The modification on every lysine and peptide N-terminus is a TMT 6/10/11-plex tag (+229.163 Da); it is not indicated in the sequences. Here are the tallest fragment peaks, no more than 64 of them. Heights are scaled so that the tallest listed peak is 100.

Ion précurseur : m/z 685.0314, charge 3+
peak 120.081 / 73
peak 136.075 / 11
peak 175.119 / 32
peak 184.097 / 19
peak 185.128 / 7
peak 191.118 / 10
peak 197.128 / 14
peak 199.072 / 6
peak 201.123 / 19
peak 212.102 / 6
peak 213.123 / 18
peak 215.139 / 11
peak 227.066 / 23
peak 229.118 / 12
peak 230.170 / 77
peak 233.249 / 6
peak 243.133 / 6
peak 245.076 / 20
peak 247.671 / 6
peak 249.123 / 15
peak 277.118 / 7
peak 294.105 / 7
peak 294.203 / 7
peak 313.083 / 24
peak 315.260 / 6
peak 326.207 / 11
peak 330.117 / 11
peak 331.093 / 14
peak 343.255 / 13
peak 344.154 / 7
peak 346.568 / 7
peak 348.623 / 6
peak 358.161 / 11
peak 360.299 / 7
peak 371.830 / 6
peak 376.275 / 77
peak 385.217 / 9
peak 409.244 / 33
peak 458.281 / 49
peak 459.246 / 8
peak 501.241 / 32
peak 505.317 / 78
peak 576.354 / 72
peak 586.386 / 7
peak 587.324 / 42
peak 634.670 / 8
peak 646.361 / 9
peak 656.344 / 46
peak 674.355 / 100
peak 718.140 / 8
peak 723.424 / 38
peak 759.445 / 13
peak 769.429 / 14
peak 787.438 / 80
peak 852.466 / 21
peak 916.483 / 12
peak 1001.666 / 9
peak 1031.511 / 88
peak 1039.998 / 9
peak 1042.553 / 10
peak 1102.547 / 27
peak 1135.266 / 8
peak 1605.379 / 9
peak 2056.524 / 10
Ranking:
1. IDESLEDAVEFAEK	secure
Modified residues: only the fixed ones | Calculated monoisotopic mass: 2052.0669 Da | Error: +2.7 ppm | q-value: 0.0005 | Protein: Pyruvate dehydrogenase E1 component subunit alpha (KIW84_045578, A0A9D4XLG9) | Residues: 378-391 | Taxon: Pisum sativum
Interpreted peaks: 674.355 b4, 1031.511 b7, 787.438 b5, 505.317 y2, 230.170 tag ion, 376.275 y1, 120.081 F immonium, 576.354 y3, 458.281 b2, 656.344 b4-H2O, 587.324 b3, 723.424 y4, 1102.547 b8, 227.066 DE-H2O internal, 852.466 y5, 245.076 DE internal, 201.123 SL internal, 249.123 EF-CO internal, 769.429 b5-H2O, 343.255 b1, 759.445 a5, 229.118 VE internal, 916.483 b6, 358.161 LED internal, 215.139 LE-CO internal, 646.361 a4, 277.118 EF internal, 315.260 a1, 243.133 LE internal

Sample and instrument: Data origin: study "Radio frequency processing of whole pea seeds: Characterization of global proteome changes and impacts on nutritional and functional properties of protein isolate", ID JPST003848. The sample under study is from Lathyrus oleraceus subsp. oleraceus. Enzyme: trypsin. Recorded with HCD fragmentation (instrument: Q Exactive).